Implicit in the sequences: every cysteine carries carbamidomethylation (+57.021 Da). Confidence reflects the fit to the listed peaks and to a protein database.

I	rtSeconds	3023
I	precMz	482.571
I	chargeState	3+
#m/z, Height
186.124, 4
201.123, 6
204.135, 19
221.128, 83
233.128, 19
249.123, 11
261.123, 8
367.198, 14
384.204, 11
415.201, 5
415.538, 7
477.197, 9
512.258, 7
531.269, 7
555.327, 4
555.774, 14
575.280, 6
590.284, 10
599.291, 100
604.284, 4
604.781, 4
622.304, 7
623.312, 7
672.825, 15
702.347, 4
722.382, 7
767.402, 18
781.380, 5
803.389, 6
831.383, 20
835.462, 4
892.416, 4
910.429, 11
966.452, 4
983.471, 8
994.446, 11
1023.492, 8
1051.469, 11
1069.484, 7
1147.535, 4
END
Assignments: 204.14 [y2], 367.20 [y3], 781.38 [y6], 910.43 [y7], 512.26 [y8(2+)], 555.77 [y9(2+)], 599.29 [y10(2+)], 672.83 [y11(2+)], 249.12 [b2], 186.12 [y2-H2O], 892.42 [y7-H2O], 590.28 [y10-H2O(2+)], 221.13 [a2], 201.12 [internal SI]
Putative peptide: TFSSIEREEYGK
Assignment confidence: 0.99
Modifications: none; Formula: C63H96N16O23; Calculated mass: 1444.6834 Da; Explained intensity: 59%; From protein: FACT complex subunit SSRP1 (SSRP1, Q08945); Organism: Homo sapiens; Precursor neutral mass: 1444.691 Da

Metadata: Source organism: Homo sapiens. Human cell lysate tryptic digest; online SCX (homemade column, salt steps 5–500 mM plus flow-through) to trap to 50 cm EASY-Spray C18 RP UHPLC, or 1D RP gradients 45–600 min; Q Exactive DDA. Recorded for this sample: run type: fraction series; material: cell lysate tryptic digest; method: 2D SCX-RP UHPLC-MS/MS, long gradients; fraction: SCX 50 mM salt step. Fragmented using HCD.